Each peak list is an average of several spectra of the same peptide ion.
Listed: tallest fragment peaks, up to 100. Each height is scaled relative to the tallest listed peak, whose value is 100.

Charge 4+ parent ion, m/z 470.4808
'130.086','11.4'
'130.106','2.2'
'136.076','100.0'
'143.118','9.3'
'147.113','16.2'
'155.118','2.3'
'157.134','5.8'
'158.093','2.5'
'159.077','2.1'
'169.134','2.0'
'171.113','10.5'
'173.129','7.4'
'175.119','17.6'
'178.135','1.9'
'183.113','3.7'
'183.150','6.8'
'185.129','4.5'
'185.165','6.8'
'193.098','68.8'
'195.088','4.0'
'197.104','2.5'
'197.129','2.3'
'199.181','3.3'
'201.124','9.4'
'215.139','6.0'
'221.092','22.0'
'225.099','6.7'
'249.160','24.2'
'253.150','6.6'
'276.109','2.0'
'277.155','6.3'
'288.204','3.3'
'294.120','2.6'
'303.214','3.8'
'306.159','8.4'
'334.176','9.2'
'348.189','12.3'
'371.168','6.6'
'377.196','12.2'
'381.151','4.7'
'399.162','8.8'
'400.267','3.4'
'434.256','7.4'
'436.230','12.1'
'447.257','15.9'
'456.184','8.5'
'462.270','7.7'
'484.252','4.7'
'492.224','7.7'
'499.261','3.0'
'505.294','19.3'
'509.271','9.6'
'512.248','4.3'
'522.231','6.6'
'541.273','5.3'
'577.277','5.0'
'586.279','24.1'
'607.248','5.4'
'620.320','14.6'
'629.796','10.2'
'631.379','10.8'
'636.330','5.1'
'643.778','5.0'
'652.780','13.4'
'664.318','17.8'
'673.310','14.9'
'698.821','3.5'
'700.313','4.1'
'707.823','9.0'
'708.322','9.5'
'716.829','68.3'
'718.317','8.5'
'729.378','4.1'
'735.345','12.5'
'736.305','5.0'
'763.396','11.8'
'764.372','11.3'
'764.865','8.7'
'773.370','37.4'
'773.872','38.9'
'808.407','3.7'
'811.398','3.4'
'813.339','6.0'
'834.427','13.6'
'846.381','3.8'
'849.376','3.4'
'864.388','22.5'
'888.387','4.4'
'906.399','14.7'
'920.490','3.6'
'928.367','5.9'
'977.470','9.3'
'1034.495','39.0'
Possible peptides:
#1 IGYLSSSHGIEDDAMRK (0.99)
Matched intensity: 69% | Bonds covered: 15 of 16 | Organism: Escherichia coli
What each peak is: 130.086 -> y(1)-NH3, 136.076 -> imm. Y, 143.118 -> a(2), 147.113 -> y(1), 171.113 -> b(2), 173.129 -> internal-LS-CO, 183.113 -> internal-LS-H2O, 193.098 -> internal-GY-CO, 195.088 -> internal-HG, 197.104 -> internal-SH-CO, 201.124 -> internal-LS, 221.092 -> internal-GY, 225.099 -> internal-SH, 249.160 -> internal-YL-CO, 253.150 -> y(4)++, 277.155 -> internal-YL, 303.214 -> y(2), 334.176 -> b(3), 399.162 -> internal-SSSH, 434.256 -> y(3), 447.257 -> b(4), 499.261 -> b(10)-H2O++, 505.294 -> y(4), 577.277 -> y(10)-H2O++, 586.279 -> y(10)++, 620.320 -> y(5), 629.796 -> y(11)++, 673.310 -> y(12)++, 707.823 -> y(13)-H2O++, 708.322 -> y(13)-NH3++, 716.829 -> y(13)++, 718.317 -> y(6)-NH3, 735.345 -> y(6), 764.372 -> y(14)-H2O++, 764.865 -> y(14)-NH3++, 773.370 -> y(14)++, 773.872 -> y(14)++ M+1, 846.381 -> y(7)-H2O, 864.388 -> y(7), 977.470 -> y(8), 1034.495 -> y(9)

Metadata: The specimen is from Escherichia coli. Fragmentation type: HCD.